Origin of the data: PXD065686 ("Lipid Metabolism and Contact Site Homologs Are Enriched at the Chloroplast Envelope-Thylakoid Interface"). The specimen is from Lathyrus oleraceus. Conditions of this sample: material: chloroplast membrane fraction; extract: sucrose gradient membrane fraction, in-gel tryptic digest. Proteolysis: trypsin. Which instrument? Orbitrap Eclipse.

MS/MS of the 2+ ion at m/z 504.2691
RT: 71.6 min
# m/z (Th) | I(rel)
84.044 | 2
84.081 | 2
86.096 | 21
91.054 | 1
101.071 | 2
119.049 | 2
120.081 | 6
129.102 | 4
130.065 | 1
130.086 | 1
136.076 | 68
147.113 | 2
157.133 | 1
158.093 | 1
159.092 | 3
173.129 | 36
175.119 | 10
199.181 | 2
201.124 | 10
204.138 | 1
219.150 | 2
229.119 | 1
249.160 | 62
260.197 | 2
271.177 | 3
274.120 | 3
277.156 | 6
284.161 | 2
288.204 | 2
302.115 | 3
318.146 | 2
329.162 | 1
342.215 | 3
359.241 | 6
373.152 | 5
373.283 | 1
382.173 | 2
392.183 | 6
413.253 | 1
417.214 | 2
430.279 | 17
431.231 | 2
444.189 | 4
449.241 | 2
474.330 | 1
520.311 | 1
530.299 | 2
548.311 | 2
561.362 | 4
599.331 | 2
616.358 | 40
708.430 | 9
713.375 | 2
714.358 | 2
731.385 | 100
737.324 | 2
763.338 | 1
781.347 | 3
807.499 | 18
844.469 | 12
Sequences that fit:
1) YIDWAALR - 99%
Molecular formula: C48H70N12O12 | Precursor mass error: +0.0 ppm | Cleavages seen: 7 of 7 | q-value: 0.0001 | Source protein: Phosphatidylglycerophosphatase (KIW84_053241, A0A9D5AG22) | Order not fixed by the main ion series: none
Fragment assignments: 86.10 = immonium L/I, 136.08 = immonium Y, 158.09 = y1-NH3+, 159.09 = immonium W, 175.12 = y1+, 201.12 = int(ID-CO), 229.12 = int(ID), 249.16 = a2+, 271.18 = y2-NH3+, 274.12 = int(DW-CO), 277.16 = b2+, 288.20 = y2+, 302.12 = int(DW), 329.16 = int(WAA), 342.22 = y3-NH3+, 359.24 = y3+, 373.15 = int(DWA), 392.18 = b3+, 413.25 = y4-NH3+, 430.28 = y4+, 444.19 = int(DWAA), 599.33 = y5-NH3+, 616.36 = y5+, 713.38 = y6-H2O+, 714.36 = y6-NH3+, 731.39 = y6+, 844.47 = y7+